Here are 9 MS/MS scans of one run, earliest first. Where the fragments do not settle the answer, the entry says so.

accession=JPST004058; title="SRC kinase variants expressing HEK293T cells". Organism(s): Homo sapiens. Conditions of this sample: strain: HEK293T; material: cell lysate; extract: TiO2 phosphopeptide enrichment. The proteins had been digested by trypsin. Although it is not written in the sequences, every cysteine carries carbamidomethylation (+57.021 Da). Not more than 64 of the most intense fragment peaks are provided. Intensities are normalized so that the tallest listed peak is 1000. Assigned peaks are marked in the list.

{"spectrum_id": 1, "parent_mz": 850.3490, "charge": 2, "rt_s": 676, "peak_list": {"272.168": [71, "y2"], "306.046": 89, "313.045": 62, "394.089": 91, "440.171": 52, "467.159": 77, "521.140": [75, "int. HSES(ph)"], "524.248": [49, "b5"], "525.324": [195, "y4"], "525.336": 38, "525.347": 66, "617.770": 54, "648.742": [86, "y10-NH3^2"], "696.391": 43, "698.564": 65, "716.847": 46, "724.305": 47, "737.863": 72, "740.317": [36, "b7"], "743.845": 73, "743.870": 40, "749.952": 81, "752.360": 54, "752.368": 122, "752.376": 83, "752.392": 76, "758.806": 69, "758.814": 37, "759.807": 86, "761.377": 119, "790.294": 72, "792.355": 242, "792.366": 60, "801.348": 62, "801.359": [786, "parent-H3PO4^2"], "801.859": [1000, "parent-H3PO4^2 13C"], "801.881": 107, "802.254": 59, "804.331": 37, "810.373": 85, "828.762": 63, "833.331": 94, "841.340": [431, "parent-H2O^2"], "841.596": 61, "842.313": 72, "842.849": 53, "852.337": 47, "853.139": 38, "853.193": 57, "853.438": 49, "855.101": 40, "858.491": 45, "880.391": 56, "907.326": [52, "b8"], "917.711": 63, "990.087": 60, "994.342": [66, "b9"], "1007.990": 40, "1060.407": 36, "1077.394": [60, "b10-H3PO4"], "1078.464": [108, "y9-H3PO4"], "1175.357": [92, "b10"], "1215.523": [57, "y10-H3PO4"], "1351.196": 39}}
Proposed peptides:
1. LSGEHSES(ph)ST(ph)PRPR - tentative
2. LSGEHS(ph)ESST(ph)PRPR - speculative
3. LSGEHSESS(ph)T(ph)PRPR - speculative
4. LSGEHSES(ph)S(ph)TPRPR - speculative
Positional isomers that this scan does not fully resolve.
Protein's organism: Homo sapiens

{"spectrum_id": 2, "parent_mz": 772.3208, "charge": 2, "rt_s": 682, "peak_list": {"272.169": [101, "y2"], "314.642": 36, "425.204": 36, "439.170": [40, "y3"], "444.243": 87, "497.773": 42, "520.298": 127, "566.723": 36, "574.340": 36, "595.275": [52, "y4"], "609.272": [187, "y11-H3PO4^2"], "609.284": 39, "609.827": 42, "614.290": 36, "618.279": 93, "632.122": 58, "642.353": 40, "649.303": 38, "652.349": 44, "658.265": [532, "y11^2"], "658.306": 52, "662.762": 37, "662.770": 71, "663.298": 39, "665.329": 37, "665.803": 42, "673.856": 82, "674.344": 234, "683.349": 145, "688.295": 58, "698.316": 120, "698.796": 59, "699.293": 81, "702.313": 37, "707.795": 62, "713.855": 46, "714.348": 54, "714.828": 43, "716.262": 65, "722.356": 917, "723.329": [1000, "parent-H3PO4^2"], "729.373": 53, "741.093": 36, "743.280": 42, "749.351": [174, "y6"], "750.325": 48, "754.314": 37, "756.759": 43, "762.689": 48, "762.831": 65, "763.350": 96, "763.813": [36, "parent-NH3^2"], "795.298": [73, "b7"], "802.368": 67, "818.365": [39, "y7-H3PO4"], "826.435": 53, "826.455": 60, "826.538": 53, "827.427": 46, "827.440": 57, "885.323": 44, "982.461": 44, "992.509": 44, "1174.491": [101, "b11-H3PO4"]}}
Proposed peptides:
1. VEPSSQS(ph)PGRS(ph)PR - good
2. VEPS(ph)SQSPGRS(ph)PR - speculative
3. VEPSS(ph)QSPGRS(ph)PR - speculative
Positional isomers that this scan does not fully resolve.
Elemental formula: C56H96N20O27P2 | Mass error: +2.7 ppm | Protein's organism: Homo sapiens

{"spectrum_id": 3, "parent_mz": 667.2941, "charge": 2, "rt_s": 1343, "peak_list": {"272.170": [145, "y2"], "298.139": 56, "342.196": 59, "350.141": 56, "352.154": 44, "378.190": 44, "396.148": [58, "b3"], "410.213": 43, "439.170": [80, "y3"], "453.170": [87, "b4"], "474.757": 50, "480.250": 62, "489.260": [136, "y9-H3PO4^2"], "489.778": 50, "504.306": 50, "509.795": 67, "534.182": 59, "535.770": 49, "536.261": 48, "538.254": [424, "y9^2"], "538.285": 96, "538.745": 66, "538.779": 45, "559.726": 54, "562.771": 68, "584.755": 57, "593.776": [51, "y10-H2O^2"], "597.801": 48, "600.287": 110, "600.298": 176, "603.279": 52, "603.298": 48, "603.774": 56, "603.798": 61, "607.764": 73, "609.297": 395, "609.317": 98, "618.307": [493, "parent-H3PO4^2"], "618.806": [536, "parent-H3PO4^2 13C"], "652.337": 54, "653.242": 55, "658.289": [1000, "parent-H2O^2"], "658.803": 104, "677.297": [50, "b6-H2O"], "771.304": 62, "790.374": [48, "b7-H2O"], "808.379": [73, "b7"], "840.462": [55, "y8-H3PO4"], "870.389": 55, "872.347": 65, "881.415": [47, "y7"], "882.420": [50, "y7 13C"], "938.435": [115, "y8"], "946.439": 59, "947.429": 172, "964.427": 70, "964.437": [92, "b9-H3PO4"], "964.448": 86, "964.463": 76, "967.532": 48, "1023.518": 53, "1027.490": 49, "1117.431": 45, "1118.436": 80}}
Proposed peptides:
1. EEHGIELSS(ph)PR - good
Elemental formula: C52H85N16O23P | Mass error: +1.9 ppm | Protein's organism: Homo sapiens

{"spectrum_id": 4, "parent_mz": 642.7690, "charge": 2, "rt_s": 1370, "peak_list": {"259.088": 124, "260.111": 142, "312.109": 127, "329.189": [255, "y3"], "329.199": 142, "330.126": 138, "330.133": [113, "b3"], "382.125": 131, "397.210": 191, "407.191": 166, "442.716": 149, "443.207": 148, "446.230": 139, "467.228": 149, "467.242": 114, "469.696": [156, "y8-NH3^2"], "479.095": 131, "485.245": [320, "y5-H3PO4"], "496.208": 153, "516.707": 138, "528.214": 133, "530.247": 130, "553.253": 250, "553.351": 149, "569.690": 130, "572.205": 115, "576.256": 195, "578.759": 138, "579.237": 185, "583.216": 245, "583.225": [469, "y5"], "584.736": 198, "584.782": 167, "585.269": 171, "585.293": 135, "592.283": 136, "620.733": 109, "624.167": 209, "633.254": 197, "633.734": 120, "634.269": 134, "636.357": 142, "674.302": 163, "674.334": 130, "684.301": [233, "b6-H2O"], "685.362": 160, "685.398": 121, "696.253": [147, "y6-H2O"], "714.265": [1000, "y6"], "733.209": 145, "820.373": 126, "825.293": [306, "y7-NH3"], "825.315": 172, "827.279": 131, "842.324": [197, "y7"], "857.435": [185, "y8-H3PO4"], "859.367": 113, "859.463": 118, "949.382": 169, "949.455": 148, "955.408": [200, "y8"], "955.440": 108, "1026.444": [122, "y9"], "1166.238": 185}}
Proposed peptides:
1. EEALQMSS(ph)PGR - good
2. EEALQMS(ph)SPGR - speculative
Positional isomers that this scan does not fully resolve.
Elemental formula: C48H82N15O22PS | Mass error: +1.3 ppm | Protein's organism: Homo sapiens

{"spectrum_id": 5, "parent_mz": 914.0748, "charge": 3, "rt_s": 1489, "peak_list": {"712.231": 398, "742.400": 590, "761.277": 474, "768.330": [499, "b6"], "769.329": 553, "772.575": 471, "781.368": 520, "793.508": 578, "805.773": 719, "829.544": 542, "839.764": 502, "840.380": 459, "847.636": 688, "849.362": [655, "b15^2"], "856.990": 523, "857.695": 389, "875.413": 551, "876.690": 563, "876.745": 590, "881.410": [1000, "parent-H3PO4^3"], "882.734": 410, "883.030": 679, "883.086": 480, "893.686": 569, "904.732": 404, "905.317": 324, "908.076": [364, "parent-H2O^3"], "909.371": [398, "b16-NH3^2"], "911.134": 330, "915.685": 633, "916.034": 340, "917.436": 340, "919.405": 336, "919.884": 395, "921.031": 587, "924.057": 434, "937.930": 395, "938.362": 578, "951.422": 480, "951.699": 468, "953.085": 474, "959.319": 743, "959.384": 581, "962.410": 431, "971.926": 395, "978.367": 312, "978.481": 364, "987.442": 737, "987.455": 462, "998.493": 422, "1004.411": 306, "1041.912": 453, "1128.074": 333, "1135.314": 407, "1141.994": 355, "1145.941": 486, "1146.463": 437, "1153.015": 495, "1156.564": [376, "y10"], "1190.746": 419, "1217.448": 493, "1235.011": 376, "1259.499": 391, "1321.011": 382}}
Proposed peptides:
1. RLS(ph)TTEPSDDDTVSLHSQVSESNR - speculative
2. RLSTT(ph)EPSDDDTVSLHSQVSESNR - speculative
3. RLST(ph)TEPSDDDTVSLHSQVSESNR - speculative
Positional isomers that this scan does not fully resolve.

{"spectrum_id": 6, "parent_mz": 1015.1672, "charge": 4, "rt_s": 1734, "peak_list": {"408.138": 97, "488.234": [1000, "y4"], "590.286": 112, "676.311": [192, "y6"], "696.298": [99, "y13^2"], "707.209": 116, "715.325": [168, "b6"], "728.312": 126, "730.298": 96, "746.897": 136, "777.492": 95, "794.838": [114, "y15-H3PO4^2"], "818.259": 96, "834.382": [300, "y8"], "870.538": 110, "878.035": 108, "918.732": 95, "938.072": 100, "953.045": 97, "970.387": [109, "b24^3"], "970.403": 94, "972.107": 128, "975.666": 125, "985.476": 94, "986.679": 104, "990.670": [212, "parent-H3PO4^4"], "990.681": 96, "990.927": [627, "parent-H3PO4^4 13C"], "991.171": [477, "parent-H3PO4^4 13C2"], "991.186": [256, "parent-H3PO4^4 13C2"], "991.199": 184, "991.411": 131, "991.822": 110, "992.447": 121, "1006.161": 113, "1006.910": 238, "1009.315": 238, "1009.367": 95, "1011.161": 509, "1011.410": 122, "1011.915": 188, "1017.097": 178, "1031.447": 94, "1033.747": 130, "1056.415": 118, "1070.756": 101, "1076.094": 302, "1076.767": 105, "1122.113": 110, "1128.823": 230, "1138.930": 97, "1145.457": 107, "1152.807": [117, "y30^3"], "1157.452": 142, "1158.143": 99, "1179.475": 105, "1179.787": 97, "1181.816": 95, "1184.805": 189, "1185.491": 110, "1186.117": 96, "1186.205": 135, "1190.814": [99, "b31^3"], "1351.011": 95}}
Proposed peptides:
1. KDDENIPMETEETHLEETTES(ph)QQNGEEGTSTPEDK - speculative
2. KDDENIPMET(ph)EETHLEETTESQQNGEEGTSTPEDK - speculative
3. KDDENIPMETEET(ph)HLEETTESQQNGEEGTSTPEDK - speculative
Positional isomers that this scan does not fully resolve.

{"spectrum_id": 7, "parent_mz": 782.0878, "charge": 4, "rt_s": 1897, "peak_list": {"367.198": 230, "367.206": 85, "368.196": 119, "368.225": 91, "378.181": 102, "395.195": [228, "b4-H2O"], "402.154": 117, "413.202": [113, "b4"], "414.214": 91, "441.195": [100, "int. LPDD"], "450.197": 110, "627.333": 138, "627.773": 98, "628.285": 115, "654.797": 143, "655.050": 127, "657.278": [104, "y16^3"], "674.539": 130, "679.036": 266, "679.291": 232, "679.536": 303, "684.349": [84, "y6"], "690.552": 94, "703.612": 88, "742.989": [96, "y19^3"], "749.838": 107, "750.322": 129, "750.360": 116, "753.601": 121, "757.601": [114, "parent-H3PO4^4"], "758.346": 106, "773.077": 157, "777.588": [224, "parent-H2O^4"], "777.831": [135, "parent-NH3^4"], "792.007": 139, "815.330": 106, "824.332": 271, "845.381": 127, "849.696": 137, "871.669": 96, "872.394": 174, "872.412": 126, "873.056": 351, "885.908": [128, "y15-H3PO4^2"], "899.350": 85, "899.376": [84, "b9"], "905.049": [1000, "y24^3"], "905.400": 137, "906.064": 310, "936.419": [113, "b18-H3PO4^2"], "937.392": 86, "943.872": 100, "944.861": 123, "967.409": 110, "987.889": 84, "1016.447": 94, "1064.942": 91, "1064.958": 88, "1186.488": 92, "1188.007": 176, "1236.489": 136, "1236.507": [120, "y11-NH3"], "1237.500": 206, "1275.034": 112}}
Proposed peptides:
1. EPSVPASCAVSATYERS(ph)PS(ph)PAHLPDDPK - speculative
2. EPSVPASCAVSATY(ph)ERSPS(ph)PAHLPDDPK - speculative
3. EPSVPASCAVSATY(ph)ERS(ph)PSPAHLPDDPK - speculative
Positional isomers that this scan does not fully resolve.

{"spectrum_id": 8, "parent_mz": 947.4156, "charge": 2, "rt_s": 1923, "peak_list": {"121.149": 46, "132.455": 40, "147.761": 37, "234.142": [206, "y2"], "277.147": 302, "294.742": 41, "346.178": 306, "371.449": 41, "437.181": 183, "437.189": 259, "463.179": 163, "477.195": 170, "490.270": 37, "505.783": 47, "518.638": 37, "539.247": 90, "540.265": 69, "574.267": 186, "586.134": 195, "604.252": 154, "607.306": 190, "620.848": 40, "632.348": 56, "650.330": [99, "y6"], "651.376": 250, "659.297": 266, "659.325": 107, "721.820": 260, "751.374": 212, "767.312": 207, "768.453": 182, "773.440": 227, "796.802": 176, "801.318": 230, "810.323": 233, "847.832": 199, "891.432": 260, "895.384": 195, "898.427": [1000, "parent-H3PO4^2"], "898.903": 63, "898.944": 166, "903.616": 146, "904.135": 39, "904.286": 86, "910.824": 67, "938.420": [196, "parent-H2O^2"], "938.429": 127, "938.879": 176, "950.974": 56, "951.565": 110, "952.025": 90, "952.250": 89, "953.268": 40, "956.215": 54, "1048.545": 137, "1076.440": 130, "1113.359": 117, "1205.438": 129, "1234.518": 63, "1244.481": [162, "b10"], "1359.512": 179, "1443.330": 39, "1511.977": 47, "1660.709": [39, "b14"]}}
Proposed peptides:
1. RDSQS(ph)SNEFLTISDSK - speculative
2. RDSQSS(ph)NEFLTISDSK - speculative
3. RDS(ph)QSSNEFLTISDSK - speculative
Positional isomers that this scan does not fully resolve.

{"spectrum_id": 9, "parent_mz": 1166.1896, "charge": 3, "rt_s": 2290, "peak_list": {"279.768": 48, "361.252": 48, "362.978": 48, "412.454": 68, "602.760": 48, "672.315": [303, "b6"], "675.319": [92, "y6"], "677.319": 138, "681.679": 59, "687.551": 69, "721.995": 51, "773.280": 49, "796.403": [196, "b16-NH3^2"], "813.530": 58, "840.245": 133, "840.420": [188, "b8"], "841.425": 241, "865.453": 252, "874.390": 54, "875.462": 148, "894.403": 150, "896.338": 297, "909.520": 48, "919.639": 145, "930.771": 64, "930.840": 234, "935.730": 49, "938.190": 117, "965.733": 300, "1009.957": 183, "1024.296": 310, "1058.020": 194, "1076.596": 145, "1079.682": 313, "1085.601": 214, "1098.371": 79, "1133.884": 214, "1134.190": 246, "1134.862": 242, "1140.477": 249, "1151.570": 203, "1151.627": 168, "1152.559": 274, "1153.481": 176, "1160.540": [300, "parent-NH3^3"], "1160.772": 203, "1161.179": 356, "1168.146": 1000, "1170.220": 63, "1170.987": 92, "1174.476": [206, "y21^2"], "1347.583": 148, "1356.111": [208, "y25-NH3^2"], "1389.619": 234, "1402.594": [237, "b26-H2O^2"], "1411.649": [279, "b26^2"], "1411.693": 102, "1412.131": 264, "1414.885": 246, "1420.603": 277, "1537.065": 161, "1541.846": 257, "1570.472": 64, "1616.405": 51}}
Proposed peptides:
1. KGEEVEPAPIVDSGTVSDQDSCLQS(ph)LPDCGVK - tentative